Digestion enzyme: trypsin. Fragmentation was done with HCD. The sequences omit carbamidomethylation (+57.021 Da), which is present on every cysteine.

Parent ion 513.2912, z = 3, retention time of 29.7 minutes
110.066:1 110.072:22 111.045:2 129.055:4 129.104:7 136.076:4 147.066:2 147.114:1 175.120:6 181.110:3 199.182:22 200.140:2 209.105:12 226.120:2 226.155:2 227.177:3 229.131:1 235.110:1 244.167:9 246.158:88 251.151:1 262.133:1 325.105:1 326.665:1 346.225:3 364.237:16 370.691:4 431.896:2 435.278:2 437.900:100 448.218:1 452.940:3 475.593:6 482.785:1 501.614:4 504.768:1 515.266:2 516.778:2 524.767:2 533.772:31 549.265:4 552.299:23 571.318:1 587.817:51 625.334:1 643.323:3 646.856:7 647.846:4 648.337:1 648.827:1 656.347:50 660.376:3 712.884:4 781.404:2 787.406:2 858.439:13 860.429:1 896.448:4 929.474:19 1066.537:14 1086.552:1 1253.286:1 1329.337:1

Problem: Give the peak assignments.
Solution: 175.120 y1 | 246.158 y2 | 448.218 y4 | 660.376 y6 | 516.778 y9 2+ | 552.299 y10 2+ | 587.817 y11 2+ | 656.347 y12 2+ | 437.900 y12 3+ | 712.884 y13 2+ | 475.593 y13 3+ | 227.177 b2 | 364.237 b3 | 435.278 b4 | 646.856 b12 2+ | 229.131 y2-NH3 | 346.225 b3-H2O | 199.182 a2 | 181.110 HA-CO internal | 209.105 HA internal | 251.151 IH internal | 110.072 H immonium

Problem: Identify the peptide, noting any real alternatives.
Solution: LIHAASERVLSDAR
Confidence: confident